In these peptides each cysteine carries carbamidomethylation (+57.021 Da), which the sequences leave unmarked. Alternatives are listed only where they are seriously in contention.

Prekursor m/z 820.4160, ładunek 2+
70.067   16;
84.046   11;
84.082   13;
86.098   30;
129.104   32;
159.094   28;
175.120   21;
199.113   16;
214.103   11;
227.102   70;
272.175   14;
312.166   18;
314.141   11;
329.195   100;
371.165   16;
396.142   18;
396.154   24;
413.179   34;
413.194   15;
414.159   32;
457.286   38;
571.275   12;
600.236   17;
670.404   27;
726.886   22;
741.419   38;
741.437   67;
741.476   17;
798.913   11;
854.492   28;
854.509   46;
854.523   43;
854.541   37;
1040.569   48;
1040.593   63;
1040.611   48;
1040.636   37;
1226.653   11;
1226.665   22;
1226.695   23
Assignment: [Carbamyl]-GSPEWWIANVKPGR
How sure: moderate, 70%
Other candidates: none of these (very low, 30%)
Matched peaks:
* 70.067 = immonium P
* 86.098 = immonium L/I
* 159.094 = immonium W
* 175.120 = y1
* 227.102 = PE internal
* 312.166 = y3-NH3
* 329.195 = y3
* 396.154 = b4-H2O
* 413.179 = PEW internal
* 414.159 = b4
* 457.286 = y4
* 600.236 = b5
* 670.404 = y6
* 726.886 = y12++
* 741.437 = y7
* 854.523 = y8
* 1040.593 = y9
* 1226.665 = y10

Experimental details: Species of origin: Streptomyces globisporus. Recorded for this sample: material: mycelium; setting: rhizosphere isolate of wild medicinal plants; medium: ISP-4 broth; time: 3 days growth; extract: intracellular proteins, tryptic digest. The proteins were cleaved with trypsin. The measurements were made on TripleTOF 5600.